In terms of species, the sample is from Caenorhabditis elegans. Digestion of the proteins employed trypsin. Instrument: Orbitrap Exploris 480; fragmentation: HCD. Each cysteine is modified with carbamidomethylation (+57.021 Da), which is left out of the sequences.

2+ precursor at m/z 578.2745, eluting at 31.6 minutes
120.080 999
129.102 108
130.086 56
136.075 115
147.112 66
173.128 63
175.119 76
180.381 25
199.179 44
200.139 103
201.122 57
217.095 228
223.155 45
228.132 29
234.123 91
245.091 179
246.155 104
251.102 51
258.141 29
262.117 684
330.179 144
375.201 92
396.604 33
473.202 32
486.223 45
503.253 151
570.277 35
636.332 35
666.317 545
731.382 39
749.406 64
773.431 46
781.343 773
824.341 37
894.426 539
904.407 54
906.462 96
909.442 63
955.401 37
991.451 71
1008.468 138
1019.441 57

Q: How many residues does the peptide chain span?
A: Residues: 9.

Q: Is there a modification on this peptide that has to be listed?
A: No modifications to list.

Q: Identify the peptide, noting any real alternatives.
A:
* FNIDYQEAR, 0.99

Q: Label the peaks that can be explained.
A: 120.080 -> immonium F, 136.075 -> immonium Y, 175.119 -> y(1), 200.139 -> internal-NI-CO, 228.132 -> internal-NI, 234.123 -> a(2), 245.091 -> b(2)-NH3, 246.155 -> y(2), 262.117 -> b(2), 375.201 -> b(3), 473.202 -> b(4)-NH3, 486.223 -> y(4)-NH3, 503.253 -> y(4), 666.317 -> y(5), 781.343 -> b(6), 894.426 -> y(7), 991.451 -> y(8)-NH3, 1008.468 -> y(8)